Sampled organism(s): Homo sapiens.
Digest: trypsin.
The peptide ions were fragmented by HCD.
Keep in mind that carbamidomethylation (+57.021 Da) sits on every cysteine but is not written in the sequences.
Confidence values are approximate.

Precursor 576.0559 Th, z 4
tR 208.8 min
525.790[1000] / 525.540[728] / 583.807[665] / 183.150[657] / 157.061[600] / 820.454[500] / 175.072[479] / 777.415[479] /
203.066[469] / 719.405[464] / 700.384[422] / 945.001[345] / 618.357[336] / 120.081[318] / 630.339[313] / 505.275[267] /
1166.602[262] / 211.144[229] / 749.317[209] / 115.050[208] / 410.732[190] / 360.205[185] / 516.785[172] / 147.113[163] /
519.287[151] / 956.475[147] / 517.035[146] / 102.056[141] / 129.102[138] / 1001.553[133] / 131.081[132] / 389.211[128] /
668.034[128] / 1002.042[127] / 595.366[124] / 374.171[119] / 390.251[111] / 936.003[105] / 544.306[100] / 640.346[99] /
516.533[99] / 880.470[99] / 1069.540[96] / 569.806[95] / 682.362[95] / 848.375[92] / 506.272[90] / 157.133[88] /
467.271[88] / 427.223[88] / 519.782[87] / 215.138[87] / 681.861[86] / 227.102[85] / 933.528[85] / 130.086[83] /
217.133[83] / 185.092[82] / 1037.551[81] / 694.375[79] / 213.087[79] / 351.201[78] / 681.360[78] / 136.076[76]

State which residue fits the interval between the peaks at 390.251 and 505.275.
The step is 115.024; aspartate (D) has residue mass 115.027 and matches it.

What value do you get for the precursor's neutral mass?
The m/z less the proton mass (1.00728), all multiplied by 4, is 2300.194 Da.

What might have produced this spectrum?
SDPIQ[+0.9840]EIRDLAEITTLDRSK
P(correct): 0.98
Not ruled out: none

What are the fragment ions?
525.790: y18(4+) iso1; 525.540: y18(4+); 820.454: y7; 175.072: a2; 203.066: b2; 719.405: y6; 700.384: y18(3+); 945.001: y16(2+); 618.357: y5; 630.339: y16(3+); 505.275: y4; 410.732: y7(2+); 360.205: y6(2+); 147.113: y1; 956.475: b17(2+); 102.056: imm E; 129.102: y1-H2O; 1001.553: y17(2+); 668.034: y17(3+); 390.251: y3; 936.003: y16-H2O(2+); 544.306: y14(3+); 880.470: y15(2+); 1069.540: b19-NH3(2+); 682.362: y12(2+) iso2; 467.271: y8(2+); 681.861: y12(2+) iso1; 933.528: y8; 130.086: y1-NH3; 351.201: y6-H2O(2+); 681.360: y12(2+)